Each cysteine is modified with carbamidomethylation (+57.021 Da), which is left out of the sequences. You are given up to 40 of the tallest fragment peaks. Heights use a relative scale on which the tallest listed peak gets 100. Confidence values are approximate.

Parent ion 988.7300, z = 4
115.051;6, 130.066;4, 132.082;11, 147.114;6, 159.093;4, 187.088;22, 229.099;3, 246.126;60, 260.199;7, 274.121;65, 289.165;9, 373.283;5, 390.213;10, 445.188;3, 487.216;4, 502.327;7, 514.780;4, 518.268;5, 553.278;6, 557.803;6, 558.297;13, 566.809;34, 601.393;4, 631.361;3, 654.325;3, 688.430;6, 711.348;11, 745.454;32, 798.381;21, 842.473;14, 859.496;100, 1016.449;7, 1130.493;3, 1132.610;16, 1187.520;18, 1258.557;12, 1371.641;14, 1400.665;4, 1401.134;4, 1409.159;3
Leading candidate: AMINSNDDNGVLAGNWSGTYTGGRDPRSWNGSVEILK (confidence 0.90)
Molecular formula: C168H259N51O58S
Calculated monoisotopic mass: 3950.8606 Da
Mass error: +7.7 ppm
Cleavages seen: 9 of 36
Observed mass: 3950.891 Da
Marked peaks: 115.051: int. GG, 147.114: y1, 159.093: imm. W, 246.126: int. WS-28, 260.199: y2, 274.121: int. WS, 373.283: y3, 445.188: int. GNWS, 502.327: y4, 514.780: y9-17^2, 557.803: y10-18^2, 558.297: y10-17^2, 566.809: y10^2, 601.393: y5, 688.430: y6, 745.454: y7, 842.473: y8-17, 859.496: y8, 1132.610: y10

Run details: The sample was sourced from Homo sapiens. MS/MS fragmentation: HCD.